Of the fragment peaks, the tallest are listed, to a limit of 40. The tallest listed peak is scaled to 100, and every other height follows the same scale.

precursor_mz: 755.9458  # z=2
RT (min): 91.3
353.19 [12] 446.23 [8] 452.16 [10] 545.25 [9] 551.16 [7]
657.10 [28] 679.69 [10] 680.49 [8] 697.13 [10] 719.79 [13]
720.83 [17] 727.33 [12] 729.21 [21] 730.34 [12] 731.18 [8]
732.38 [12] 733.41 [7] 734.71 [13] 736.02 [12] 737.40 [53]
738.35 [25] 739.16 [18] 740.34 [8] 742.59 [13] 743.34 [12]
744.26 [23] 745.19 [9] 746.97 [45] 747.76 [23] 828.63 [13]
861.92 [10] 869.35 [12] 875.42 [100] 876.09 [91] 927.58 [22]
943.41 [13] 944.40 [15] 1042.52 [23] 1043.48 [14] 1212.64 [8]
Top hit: QGLGIVDAVLVALDK, probability 0.90
Modifications: none; Formula: C68H119N17O21; Precursor mass error: +0.3 ppm; Intensity explained: 29%; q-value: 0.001; Stretches of unproven order: Q1-L3, G4-I5, A8-L10, A12-K15
Fragment ions: 446.23 y4, 452.16 b5-NH3, 545.25 y5, 551.16 b6-NH3, 737.40 b8-NH3, 738.35 b8-NH3 isotope, 746.97 p-H2O 2+, 828.63 y8, 943.41 y9, 1042.52 y10, 1043.48 y10 isotope, 1212.64 y12

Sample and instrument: Enzyme used for proteolysis: trypsin. Dissociation method: CID. The fragment scans are low resolution (about ±0.5 m/z).